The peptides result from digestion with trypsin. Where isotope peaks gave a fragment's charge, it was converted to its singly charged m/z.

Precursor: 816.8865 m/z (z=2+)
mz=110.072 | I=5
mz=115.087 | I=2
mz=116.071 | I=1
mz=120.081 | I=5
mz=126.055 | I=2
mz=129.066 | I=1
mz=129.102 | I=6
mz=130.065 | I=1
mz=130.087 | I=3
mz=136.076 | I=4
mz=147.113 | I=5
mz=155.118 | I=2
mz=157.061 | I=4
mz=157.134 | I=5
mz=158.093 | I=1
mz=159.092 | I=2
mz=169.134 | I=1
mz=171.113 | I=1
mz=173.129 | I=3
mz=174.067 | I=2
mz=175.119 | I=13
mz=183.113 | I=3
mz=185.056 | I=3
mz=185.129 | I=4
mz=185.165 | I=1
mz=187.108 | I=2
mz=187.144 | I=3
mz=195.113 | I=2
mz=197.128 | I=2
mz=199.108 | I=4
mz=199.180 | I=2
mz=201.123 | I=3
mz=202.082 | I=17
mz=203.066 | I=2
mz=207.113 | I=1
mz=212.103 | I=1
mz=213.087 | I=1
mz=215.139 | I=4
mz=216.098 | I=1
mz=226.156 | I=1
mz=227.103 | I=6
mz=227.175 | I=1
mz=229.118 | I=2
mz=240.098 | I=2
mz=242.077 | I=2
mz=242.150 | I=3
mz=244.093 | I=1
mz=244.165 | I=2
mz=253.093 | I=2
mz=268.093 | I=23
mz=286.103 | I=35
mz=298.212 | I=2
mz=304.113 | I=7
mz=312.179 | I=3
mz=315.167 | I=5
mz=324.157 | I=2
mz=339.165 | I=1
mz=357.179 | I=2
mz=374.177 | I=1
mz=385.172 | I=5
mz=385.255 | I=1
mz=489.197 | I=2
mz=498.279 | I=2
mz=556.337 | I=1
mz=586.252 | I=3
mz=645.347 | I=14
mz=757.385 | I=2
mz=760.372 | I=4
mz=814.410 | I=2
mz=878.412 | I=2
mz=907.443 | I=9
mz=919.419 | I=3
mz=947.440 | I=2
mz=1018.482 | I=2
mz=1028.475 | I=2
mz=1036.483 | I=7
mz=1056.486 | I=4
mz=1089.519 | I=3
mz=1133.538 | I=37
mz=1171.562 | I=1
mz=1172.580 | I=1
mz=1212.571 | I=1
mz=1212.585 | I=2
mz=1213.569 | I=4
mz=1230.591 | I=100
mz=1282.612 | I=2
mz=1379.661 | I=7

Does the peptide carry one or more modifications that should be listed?
None to report.

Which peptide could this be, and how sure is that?
#1 DSTVPPEFDFSVHR (confidence 99%)

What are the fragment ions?
Imm-H = 110.072 | Imm-F = 120.081 | y1-NH3+ = 158.093 | VP-CO internal = 169.134 | TV-CO internal = 173.129 | y1+ = 175.119 | TV-H2O internal = 183.113 | b2-H2O+ = 185.056 | SV internal = 187.108 | PP internal = 195.113 | VP internal = 197.128 | PE-CO internal = 199.108 | TV internal = 201.123 | b2+ = 203.066 | PE internal = 227.103 | b3-H2O+ = 286.103 | b3+ = 304.113 | y2+ = 312.179 | PPE internal = 324.157 | b4-H2O+ = 385.172 | PEFD internal = 489.197 | y4+ = 498.279 | PPEFD internal = 586.252 | y5+ = 645.347 | y6+ = 760.372 | y7+ = 907.443 | y8-H2O+ = 1018.482 | y8+ = 1036.483 | y9+ = 1133.538 | y10-H2O+ = 1212.585 | y10-NH3+ = 1213.569 | y10+ = 1230.591

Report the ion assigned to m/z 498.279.
m/z 498.279 is y4+: the last 4 residues (SVHR), charge 1+.